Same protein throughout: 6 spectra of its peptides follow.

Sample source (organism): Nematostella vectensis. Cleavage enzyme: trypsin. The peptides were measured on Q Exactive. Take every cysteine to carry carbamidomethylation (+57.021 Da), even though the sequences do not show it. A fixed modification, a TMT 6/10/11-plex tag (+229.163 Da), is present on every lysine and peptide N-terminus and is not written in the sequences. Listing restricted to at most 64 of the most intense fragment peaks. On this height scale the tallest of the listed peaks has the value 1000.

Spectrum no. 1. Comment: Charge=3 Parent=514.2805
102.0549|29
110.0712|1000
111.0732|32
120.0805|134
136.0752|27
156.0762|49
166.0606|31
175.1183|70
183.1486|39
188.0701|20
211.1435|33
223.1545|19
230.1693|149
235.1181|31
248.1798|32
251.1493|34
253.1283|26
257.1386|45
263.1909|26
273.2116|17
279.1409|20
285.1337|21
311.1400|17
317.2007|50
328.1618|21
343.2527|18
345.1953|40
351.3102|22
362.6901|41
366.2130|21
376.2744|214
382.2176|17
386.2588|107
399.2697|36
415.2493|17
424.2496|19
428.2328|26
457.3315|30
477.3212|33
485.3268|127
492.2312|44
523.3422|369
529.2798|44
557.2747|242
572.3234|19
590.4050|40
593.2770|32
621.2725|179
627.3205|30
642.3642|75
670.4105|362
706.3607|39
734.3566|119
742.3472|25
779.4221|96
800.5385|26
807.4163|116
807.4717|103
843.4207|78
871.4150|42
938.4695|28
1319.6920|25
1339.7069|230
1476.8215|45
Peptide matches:
1. DM(ox)ELHFFK	99%
Annotation: immonium E 102.0549; immonium H 110.0712; immonium H isotope 111.0732; immonium F 120.0805; internal LH-CO 223.1545; tag ion 230.1693; internal LH 251.1493; internal HF-CO 257.1386; internal HF 285.1337; a1 317.2007; b1 345.1953; y1 376.2744; b2-CH4SO 428.2328; b2 492.2312; y2 523.3422; b3-CH4SO 557.2747; a3 593.2770; b3 621.2725; y3 670.4105; a4 706.3607; b4 734.3566; b5-CH4SO 807.4163; y4 807.4717; a5 843.4207; b5 871.4150

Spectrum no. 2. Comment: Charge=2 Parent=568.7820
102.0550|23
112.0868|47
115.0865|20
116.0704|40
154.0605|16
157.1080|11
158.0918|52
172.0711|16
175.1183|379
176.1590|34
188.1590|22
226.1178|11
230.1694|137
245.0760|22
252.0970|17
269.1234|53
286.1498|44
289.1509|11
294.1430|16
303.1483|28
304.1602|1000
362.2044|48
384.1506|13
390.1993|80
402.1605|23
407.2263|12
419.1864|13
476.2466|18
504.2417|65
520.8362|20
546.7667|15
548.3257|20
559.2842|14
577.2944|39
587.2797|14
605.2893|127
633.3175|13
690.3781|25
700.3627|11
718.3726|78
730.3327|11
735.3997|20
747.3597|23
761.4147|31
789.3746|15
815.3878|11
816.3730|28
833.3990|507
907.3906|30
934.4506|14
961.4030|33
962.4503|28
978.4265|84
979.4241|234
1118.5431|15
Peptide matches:
1. CNTLDER	99%
Annotation: immonium E 102.0550; immonium R-NH3 112.0868; y1-H2O 157.1080; y1-NH3 158.0918; y1 175.1183; tag ion 230.1694; internal DE 245.0760; y2-H2O 286.1498; y2 304.1602; a1 362.2044; b1 390.1993; y3-NH3 402.1605; y3 419.1864; a2 476.2466; b2 504.2417; a3 577.2944; b3-H2O 587.2797; b3 605.2893; y5 633.3175; a4 690.3781; b4-H2O 700.3627; b4 718.3726; y6-NH3 730.3327; y6 747.3597; b5-H2O 815.3878; b5-NH3 816.3730; b5 833.3990

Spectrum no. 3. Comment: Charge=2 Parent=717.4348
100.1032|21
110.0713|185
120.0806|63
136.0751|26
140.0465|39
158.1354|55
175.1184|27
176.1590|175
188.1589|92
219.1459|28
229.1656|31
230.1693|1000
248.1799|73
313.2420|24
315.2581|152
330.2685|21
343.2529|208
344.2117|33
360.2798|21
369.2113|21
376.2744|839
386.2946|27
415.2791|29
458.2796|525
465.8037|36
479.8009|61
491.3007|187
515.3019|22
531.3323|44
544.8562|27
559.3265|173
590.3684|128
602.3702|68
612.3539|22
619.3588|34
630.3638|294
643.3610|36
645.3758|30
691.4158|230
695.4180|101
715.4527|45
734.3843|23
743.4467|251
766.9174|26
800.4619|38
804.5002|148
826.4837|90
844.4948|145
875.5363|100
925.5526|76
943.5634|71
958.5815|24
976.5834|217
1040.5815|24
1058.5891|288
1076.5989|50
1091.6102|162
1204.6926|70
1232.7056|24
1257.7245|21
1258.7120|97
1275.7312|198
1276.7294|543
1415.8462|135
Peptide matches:
1. LDTALTVDK	99%
Annotation: tag ion 230.1693; a1 315.2581; b1 343.2529; y1 376.2744; b2 458.2796; y2 491.3007; a3 531.3323; b3 559.3265; y3 590.3684; a4 602.3702; b4-H2O 612.3539; b4 630.3638; y4 691.4158; a5 715.4527; b5 743.4467; y5 804.5002; b6-H2O 826.4837; b6 844.4948; y6 875.5363; b7-H2O 925.5526; b7 943.5634; y7-H2O 958.5815; y7 976.5834; b8-H2O 1040.5815; b8 1058.5891; y8 1091.6102

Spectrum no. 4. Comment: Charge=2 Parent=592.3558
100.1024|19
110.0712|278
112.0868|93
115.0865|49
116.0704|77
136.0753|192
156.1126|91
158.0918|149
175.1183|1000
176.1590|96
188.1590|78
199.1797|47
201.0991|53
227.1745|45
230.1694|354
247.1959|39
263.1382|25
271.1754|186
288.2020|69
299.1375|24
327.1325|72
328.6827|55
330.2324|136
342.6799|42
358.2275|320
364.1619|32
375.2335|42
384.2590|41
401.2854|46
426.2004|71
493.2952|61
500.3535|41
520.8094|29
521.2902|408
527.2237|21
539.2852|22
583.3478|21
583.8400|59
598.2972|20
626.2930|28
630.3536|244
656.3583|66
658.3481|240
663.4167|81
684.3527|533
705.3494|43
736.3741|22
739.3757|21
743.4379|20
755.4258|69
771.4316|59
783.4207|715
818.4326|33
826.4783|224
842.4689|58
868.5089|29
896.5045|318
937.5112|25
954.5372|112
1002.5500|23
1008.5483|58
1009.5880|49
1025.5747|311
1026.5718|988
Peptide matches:
1. QYYVILR	99%
Annotation: immonium R-NH3 112.0868; immonium Y 136.0753; y1-NH3 158.0918; y1 175.1183; internal IL-CO 199.1797; internal IL 227.1745; tag ion 230.1694; internal YV 263.1382; y2-NH3 271.1754; y2 288.2020; internal YY-CO 299.1375; internal YY 327.1325; a1 330.2324; b1 358.2275; y3-NH3 384.2590; y3 401.2854; internal YYV 426.2004; a2 493.2952; y4 500.3535; b2 521.2902; internal YYVI 539.2852; p-H2O^2+ 583.3478; p-NH3^2+ 583.8400; a3 656.3583; y5 663.4167; b3 684.3527; a4 755.4258; b4 783.4207; y6 826.4783; a5 868.5089; b5 896.5045; b6 1009.5880

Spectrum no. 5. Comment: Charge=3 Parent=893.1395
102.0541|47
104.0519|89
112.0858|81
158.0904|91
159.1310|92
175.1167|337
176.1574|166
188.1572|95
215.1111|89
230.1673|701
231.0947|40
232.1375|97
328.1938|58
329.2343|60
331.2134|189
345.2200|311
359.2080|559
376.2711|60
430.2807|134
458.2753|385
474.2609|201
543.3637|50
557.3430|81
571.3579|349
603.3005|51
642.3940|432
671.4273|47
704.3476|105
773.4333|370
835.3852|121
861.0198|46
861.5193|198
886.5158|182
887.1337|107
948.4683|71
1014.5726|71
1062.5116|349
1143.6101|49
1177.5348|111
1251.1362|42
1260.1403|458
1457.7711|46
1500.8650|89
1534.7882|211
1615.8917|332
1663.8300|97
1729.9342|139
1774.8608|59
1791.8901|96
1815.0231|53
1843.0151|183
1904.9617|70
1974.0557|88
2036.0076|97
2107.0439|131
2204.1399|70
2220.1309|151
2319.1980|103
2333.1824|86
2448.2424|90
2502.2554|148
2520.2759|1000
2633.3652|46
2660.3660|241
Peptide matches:
1. EVLAMIQEKDNLMTEELGR	99%
Annotation: immonium E 102.0541; immonium M 104.0519; immonium R-NH3 112.0858; y1-NH3 158.0904; y1 175.1167; y2-NH3 215.1111; tag ion 230.1673; internal TE 231.0947; y2 232.1375; y3-NH3 328.1938; a1 331.2134; y3 345.2200; b1 359.2080; a2 430.2807; b2 458.2753; y4 474.2609; a3 543.3637; b3 571.3579; y5 603.3005; b4 642.3940; y6 704.3476; b5 773.4333; y7 835.3852; b6 886.5158; p-H2O^3+ 887.1337; y8 948.4683; b7 1014.5726; y9 1062.5116; b8 1143.6101; y10 1177.5348; b9 1500.8650; y11 1534.7882; b10 1615.8917; y12 1663.8300; b11 1729.9342; y13-NH3 1774.8608; y13 1791.8901; a12 1815.0231; b12 1843.0151; y14 1904.9617; b13 1974.0557; y15 2036.0076; y16 2107.0439; b15 2204.1399; y17 2220.1309; y18 2319.1980; b16 2333.1824

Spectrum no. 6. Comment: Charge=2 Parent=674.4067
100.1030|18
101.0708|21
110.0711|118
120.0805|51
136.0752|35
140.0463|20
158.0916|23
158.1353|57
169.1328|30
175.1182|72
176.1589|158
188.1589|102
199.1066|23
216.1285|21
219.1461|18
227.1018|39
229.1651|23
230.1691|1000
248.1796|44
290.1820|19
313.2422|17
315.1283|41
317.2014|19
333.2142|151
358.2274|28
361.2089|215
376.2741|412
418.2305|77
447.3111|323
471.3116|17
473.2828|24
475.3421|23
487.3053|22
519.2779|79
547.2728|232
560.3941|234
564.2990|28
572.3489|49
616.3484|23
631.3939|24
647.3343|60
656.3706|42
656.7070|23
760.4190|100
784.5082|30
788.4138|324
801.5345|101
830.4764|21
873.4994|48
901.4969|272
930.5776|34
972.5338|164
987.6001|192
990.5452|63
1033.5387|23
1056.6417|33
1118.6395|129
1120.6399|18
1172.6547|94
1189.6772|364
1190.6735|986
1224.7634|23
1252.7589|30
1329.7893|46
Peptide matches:
1. MGEQLLAK	98%
Annotation: immonium Q 101.0708; tag ion 230.1691; internal GEQ 315.1283; a1 333.2142; b1 361.2089; y1 376.2741; b2 418.2305; y2 447.3111; a3 519.2779; b3 547.2728; y3 560.3941; a5 760.4190; y5-NH3 784.5082; b5 788.4138; y5 801.5345; a6 873.4994; b6 901.4969; y6 930.5776; b7 972.5338; y7 987.6001

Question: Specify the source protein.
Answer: Spectrin beta chain (NEMVEDRAFT_v1g165235, A7S1C0).